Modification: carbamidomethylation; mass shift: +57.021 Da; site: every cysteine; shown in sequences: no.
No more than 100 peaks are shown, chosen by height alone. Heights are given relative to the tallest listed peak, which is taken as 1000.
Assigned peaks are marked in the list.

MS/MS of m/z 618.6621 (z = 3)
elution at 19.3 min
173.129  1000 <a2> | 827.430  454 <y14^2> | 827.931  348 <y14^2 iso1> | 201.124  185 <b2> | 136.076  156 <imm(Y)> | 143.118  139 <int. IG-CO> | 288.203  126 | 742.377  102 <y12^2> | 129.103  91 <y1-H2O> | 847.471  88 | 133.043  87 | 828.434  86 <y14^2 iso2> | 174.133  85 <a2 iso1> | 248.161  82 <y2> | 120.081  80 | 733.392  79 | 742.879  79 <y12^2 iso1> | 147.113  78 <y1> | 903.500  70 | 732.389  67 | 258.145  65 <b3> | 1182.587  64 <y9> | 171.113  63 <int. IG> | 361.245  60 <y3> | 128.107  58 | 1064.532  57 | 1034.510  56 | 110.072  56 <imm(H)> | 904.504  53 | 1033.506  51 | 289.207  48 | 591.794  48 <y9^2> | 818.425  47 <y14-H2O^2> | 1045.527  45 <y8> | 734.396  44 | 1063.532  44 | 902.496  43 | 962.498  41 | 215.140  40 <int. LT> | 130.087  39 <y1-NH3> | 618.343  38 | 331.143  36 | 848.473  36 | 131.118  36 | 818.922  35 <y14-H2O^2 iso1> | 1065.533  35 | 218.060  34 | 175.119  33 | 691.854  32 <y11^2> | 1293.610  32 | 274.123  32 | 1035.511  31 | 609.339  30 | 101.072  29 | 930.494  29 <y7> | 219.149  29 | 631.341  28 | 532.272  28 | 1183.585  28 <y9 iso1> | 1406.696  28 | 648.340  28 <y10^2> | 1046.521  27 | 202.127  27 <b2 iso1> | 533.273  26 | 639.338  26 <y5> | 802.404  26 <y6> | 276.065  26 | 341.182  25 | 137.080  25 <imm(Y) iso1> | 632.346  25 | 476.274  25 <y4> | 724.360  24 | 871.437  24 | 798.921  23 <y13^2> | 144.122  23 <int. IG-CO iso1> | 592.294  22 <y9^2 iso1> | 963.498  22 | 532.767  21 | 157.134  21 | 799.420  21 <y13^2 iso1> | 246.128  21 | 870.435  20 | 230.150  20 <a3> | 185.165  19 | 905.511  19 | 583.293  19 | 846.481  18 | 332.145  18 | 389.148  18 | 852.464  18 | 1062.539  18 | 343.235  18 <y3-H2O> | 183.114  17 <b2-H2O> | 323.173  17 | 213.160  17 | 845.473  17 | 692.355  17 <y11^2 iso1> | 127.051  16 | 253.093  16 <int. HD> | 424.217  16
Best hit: SIGLTSLHDKYYDLTK [near certain]
Molecular formula: C84H132N20O27; Intensity explained: 65%; Bond coverage: 14 of 15; Taxon: Plasmodium falciparum

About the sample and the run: The sample was obtained from Plasmodium falciparum 3D7. Sample conditions: strain: 3D7; material: gametocytes; extract: acid-extracted histones, in-gel digest. The protein sample was treated with trypsin for digestion. Data were collected on Q Exactive Plus.